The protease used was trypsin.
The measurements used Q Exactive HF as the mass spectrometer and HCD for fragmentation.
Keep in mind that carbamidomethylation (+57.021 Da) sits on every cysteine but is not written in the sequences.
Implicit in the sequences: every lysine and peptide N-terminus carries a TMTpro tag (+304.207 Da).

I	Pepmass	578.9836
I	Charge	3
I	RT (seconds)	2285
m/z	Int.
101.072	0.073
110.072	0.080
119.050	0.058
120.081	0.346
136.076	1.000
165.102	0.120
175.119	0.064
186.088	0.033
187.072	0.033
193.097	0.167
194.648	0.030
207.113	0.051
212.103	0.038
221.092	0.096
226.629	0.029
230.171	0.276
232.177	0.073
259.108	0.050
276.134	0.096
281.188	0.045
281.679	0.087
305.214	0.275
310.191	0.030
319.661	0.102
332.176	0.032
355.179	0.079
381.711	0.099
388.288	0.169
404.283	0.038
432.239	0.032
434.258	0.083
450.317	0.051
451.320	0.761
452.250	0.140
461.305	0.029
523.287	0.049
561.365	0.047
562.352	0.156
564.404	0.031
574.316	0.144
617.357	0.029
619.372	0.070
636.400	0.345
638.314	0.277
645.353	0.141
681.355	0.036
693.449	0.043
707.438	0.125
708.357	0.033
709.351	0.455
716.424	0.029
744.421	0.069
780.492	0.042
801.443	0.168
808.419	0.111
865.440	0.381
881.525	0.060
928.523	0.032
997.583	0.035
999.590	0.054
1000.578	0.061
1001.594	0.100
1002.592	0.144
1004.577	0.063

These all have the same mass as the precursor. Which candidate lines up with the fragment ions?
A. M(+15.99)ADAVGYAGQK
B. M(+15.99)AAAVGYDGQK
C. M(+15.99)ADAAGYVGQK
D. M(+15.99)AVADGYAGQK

The peptide is M(+15.99)ADAVGYAGQK (A). Matched b and y ions by option: 9 for A, 4 for B, 6 for C and 7 for D.

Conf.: almost certain, 99%
Assignments:
- y1, 451.320
- y3, 636.400
- y4, 707.438
- b1, 452.250
- b2, 523.287
- b3, 638.314
- b4, 709.351
- b5, 808.419
- b6, 865.440
- y2-H2O, 561.365
- y2-NH3, 562.352
- y2-NH3++, 281.679
- y3-NH3, 619.372
- y3-NH3++, 310.191
- b3-CH4SO, 574.316
- b4-CH4SO, 645.353
- b5-CH4SO, 744.421
- b6-CH4SO, 801.443
- a4, 681.355
- int. GQ, 186.088
- int. AD, 187.072
- int. GY-CO, 193.097
- int. GY, 221.092
- imm. Q, 101.072
- imm. Y, 136.076
- tag ion, 305.214